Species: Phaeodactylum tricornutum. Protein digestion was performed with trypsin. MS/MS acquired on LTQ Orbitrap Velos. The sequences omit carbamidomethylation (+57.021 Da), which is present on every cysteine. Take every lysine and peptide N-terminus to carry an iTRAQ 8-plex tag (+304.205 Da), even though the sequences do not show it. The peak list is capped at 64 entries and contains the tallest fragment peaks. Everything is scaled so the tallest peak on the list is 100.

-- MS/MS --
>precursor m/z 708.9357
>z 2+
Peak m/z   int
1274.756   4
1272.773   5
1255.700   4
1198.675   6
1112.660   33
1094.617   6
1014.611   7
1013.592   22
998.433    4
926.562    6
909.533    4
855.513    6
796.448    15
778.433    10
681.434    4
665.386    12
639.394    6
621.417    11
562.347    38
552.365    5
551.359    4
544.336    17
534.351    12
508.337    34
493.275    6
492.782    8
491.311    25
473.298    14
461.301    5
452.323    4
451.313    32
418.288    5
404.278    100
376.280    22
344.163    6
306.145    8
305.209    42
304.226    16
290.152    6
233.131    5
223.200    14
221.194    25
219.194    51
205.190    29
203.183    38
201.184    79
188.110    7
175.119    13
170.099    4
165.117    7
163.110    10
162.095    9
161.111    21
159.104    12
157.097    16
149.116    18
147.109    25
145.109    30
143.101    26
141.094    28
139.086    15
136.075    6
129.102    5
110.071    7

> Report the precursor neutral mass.
1415.857 Da, calculated as (m/z − 1.00728) × 2.

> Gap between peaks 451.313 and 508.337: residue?
Observed 57.024, residue mass 57.021, matched to glycine (G).

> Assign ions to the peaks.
{"tag ion": 305.209, "internal SAF": 306.145, "a1": 376.280, "b1": 404.278, "y1": 451.313, "b2-H2O": 473.298, "b2": 491.311, "y2": 508.337, "a3": 534.351, "b3-H2O": 544.336, "b3": 562.347, "y3": 621.417, "b5-H2O": 778.433, "b5": 796.448, "y5": 855.513, "b6": 909.533, "y6": 926.562, "y7": 1013.592}

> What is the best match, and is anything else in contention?
- VSAFSLGK [0.98]

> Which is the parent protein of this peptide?
Uncharacterized protein (PHATR_54197, B5Y5F3), residues 133 to 140.

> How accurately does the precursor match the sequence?
The theoretical value, m/z 708.9372, yields a relative error of -2.1 ppm.

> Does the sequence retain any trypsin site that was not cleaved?
The peptide contains none.

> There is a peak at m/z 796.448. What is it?
Ion: b5. m/z: 796.448. Corresponds to the first 5 residues (VSAFS), charge 1+.